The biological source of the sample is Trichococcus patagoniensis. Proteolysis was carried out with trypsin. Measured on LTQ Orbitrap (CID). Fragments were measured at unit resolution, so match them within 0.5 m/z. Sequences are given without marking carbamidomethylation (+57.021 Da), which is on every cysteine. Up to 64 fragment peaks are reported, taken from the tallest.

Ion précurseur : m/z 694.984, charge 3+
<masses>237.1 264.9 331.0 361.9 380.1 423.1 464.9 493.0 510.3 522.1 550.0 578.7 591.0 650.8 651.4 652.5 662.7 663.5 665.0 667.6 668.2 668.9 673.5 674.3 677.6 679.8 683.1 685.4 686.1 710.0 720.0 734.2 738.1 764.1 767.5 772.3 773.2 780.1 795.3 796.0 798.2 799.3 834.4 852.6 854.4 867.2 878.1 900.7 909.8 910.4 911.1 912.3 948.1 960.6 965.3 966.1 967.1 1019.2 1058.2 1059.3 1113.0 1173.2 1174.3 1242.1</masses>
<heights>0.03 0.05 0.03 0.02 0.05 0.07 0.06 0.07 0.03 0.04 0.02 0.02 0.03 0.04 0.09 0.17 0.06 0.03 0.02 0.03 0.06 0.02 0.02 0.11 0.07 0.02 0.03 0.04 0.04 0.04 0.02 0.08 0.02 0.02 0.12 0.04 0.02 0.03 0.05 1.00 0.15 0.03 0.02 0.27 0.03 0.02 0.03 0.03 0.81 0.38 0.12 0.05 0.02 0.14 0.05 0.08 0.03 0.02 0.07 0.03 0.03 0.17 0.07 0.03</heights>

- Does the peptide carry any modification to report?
  Yes. What should be reported: oxidation on M14.

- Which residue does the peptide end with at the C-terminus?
  Residue: lysine (K).

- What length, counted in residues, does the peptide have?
  The peptide has 18 residues.

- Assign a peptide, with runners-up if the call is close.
  YTDLGDDFHPQLVM(+15.99)ACGK, very high, 99%

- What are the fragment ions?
  a2 237.1, b3 380.1, y9(2+) 510.3, y11(2+) 652.5, y12(2+) 710.0, y13(2+) 767.5, y14(2+) 796.0, y15(2+) 852.6, y16(2+) 909.8, y17(2+) 960.6